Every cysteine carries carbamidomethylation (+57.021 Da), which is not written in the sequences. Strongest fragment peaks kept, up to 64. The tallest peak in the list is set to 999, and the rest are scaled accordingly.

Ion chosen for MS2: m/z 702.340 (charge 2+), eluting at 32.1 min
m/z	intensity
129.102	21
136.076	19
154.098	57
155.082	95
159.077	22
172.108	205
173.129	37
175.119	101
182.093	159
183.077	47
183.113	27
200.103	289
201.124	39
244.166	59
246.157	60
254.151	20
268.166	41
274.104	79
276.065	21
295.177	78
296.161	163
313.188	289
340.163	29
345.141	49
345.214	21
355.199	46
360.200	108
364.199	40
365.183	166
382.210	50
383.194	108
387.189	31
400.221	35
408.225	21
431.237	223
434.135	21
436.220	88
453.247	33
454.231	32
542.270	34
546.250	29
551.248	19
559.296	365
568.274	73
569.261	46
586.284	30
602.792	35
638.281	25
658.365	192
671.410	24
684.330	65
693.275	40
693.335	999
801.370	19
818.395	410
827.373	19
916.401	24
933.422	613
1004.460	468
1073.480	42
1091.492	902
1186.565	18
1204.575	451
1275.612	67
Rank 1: QALSADCVQANAR (confident, 99%)
Share of listed intensity explained: 88% | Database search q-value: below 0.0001 | Species: Cricetulus griseus | Neutral mass: 1402.665 Da | Order not shown by the fragments: none
Peaks accounted for:
* 159.08 = internal SA
* 172.11 = a2
* 173.13 = internal LS-CO
* 175.12 = y1
* 182.09 = b2-H2O
* 183.08 = b2-NH3
* 183.11 = internal LS-H2O
* 200.10 = b2
* 201.12 = internal LS
* 246.16 = y2
* 274.10 = internal SAD
* 276.07 = internal DC
* 295.18 = b3-H2O
* 296.16 = b3-NH3
* 313.19 = b3
* 360.20 = y3
* 382.21 = b4-H2O
* 383.19 = b4-NH3
* 387.19 = internal LSAD
* 400.22 = b4
* 431.24 = y4
* 434.14 = internal SADC
* 453.25 = b5-H2O
* 454.23 = b5-NH3
* 542.27 = y5-NH3
* 546.25 = y10²⁺
* 559.30 = y5
* 568.27 = b6-H2O
* 569.26 = b6-NH3
* 586.28 = b6
* 602.79 = y11²⁺
* 658.37 = y6
* 693.34 = p-H2O²⁺
* 801.37 = y7-NH3
* 818.40 = y7
* 827.37 = b8-H2O
* 916.40 = y8-NH3
* 933.42 = y8
* 1004.46 = y9
* 1073.48 = y10-H2O
* 1091.49 = y10
* 1186.57 = y11-H2O
* 1204.58 = y11
* 1275.61 = y12

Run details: Organism of origin: Cricetulus griseus. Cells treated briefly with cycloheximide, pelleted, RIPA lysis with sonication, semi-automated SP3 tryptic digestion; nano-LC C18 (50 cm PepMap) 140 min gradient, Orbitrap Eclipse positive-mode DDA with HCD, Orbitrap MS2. Conditions of this sample: strain: CHO-K1GS (non-antibody producing); material: cell pellet; medium: CD FortiCHO with 4 mM L-glutamine; treatment: cycloheximide before harvest; dose: 100 µg/ml for 5 min; time: 96 h (exponential phase). Digestion of the proteins employed trypsin. The spectra come from Orbitrap Eclipse, and fragmentation was by HCD.